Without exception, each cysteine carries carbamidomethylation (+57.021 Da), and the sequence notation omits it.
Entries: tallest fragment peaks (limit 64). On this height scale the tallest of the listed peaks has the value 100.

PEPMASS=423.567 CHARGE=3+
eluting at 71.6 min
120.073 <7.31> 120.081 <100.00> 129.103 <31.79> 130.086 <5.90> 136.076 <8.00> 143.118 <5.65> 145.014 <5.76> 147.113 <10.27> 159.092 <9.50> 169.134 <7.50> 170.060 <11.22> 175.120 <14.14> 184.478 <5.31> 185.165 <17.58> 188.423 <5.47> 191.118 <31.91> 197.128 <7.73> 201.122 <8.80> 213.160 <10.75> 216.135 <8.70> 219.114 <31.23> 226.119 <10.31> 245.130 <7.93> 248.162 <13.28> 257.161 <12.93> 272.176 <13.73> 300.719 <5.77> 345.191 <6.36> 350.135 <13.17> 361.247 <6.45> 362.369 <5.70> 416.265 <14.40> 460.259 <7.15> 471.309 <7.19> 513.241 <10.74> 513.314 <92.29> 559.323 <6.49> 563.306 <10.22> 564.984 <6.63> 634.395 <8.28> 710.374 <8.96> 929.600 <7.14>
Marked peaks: 120.081 = immonium F | 129.103 = y1-H2O | 248.162 = y2 | 350.135 = FSD internal | 147.113 = y1 | 563.306 = y5 | 710.374 = y6 | 216.135 = b2 | 460.259 = b4 | 559.323 = b5 | 361.247 = y3 | 345.191 = b3-H2O | 130.086 = y1-NH3
Rank 1: SKFPVFSDITK
Posterior probability: 99%
Modifications: none
Calculated monoisotopic mass: 1267.6812 Da
Share of listed intensity explained: 37%
Stretches of unproven order: S1-K2, F3-P4, S7-D8

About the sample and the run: Sample conditions: organism: Clostridium kluyveri-dominated enrichment culture; material: cell pellet; medium: mineral medium. The peptides come from proteins digested with trypsin. Setup: Q Exactive, HCD.